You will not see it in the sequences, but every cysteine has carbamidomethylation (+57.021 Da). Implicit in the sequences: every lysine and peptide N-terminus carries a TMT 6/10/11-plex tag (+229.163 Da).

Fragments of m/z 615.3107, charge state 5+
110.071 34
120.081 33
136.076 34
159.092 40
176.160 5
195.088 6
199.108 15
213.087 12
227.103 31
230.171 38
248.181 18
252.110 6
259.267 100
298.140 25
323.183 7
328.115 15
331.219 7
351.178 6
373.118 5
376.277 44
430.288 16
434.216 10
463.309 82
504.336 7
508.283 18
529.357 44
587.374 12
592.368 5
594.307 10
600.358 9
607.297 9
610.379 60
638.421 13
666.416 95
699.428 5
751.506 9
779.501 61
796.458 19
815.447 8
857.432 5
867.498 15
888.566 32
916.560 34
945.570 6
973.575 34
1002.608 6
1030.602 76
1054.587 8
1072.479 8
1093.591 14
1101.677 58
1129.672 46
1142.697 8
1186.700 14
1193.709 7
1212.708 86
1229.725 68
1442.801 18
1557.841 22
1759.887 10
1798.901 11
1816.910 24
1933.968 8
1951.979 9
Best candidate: TVVHLHGGVTPDDSDGYPEAWFSK (probable)
PTMs: only the fixed ones; Precursor mass error: -7.3 ppm; Matched intensity: 77%; Bonds covered: 19 of 23; Protein: Laccase (cotA, P07788); Observed mass: 3071.517 Da
Annotated peaks:
- 666.416: b4
- 1212.708: b10-H2O
- 463.309: y2
- 1030.602: b8
- 779.501: b5
- 610.379: y3
- 1101.677: a9
- 1129.672: b9
- 376.277: y1
- 529.357: b3
- 159.092: imm W
- 230.171: whole tag
- 110.071: imm H
- 916.560: b6
- 973.575: b7
- 136.076: imm Y
- 120.081: imm F
- 888.566: a6
- 227.103: internal PE
- 298.140: internal PEA
- 1816.910: b16
- 1557.841: b13
- 796.458: y4
- 1442.801: b12
- 430.288: b2
- 199.108: internal TP
- 867.498: y5
- 328.115: internal PDD
- 1093.591: y7
- 638.421: a4
- 213.087: internal PD
- 1798.901: b16-H2O
- 1759.887: b15
- 751.506: a5
- 331.219: b1
- 1002.608: a8
- 252.110: internal HGG
- 351.178: internal HGGV
- 195.088: internal HG
- 592.368: y3-H2O

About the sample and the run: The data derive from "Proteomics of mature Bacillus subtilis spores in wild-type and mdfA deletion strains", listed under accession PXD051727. Sample source (organism): Bacillus subtilis PY79. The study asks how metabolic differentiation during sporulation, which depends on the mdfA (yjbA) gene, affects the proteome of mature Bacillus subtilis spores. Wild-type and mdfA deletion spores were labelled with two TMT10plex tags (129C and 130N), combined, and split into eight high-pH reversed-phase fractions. The sample: strain: PY79; material: mature spores; extract: high pH reversed-phase peptide fraction; fraction: 4. Enzyme used for proteolysis: trypsin. Spectrometer: Orbitrap Fusion.